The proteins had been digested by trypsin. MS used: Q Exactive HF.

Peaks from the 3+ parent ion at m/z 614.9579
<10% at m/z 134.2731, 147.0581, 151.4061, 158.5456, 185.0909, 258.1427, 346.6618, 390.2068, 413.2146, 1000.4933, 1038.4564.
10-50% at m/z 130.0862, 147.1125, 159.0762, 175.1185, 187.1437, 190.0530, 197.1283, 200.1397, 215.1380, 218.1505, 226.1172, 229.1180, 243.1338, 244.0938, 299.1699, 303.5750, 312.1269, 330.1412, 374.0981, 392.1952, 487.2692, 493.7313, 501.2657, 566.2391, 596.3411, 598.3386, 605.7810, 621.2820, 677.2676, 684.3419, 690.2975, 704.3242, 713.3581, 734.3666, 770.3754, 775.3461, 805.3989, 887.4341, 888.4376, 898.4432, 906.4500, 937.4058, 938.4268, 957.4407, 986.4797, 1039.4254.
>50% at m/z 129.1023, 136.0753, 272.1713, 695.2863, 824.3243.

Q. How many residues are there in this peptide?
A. 15 amino acid residues.

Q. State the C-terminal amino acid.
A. Lysine (K).

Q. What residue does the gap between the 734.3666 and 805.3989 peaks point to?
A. The separation is 71.0323, consistent with alanine (A) at residue mass 71.0371.

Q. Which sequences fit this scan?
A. LAKEYEATLEEC(+71.04)C(+71.04)AK (0.99)

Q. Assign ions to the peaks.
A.
* 824.3243 = y6
* 129.1023 = y1-H2O
* 695.2863 = y5
* 136.0753 = imm(Y)
* 566.2391 = y4
* 888.4376 = b8-H2O
* 147.1125 = y1
* 937.4058 = y7
* 392.1952 = y3
* 734.3666 = b6
* 130.0862 = y1-NH3
* 906.4500 = b8
* 805.3989 = b7
* 677.2676 = y5-H2O
* 218.1505 = y2
* 200.1397 = y2-H2O
* 501.2657 = b9-H2O(2+)
* 1038.4564 = y8

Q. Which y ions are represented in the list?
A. y1, y2, y3, y4, y5, y6, y7 and y8.